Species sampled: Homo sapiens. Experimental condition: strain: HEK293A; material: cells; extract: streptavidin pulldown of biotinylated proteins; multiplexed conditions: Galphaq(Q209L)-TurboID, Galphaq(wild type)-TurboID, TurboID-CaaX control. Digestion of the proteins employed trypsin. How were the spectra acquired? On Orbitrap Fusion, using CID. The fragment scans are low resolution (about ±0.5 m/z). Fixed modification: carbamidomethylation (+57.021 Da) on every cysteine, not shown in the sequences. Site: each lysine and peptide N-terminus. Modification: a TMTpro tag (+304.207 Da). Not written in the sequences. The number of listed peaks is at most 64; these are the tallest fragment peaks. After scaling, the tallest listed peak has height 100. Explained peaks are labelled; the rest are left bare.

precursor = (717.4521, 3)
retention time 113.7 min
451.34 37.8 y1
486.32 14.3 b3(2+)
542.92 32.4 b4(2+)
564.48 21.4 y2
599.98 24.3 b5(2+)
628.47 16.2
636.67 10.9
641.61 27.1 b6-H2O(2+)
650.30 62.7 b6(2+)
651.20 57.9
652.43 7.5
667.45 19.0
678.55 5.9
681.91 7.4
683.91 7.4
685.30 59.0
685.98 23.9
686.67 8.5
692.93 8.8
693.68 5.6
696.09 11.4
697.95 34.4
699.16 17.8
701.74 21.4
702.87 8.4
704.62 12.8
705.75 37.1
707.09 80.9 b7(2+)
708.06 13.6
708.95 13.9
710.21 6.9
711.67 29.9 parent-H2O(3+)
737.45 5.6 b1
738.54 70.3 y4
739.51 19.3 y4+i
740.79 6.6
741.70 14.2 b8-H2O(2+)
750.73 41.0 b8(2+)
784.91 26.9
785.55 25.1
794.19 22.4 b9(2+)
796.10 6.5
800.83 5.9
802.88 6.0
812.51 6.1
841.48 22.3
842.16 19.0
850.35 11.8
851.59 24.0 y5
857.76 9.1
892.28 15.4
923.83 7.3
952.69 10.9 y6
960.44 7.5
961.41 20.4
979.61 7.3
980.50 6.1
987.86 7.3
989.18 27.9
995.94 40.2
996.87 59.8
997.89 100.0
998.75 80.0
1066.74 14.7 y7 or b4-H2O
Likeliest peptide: KAYINTISSLK (prob. 0.99)
Formula: C80[13C]21H171N17[15N]6O26
Monoisotopic mass: 2149.3292 Da
Precursor error: +2.4 ppm
Intensity explained: 37%
Bonds covered: 9 of 10
Protein: A-kinase anchor protein 9 (AKAP9, Q99996)
Residues: 2985-2995
Species: Homo sapiens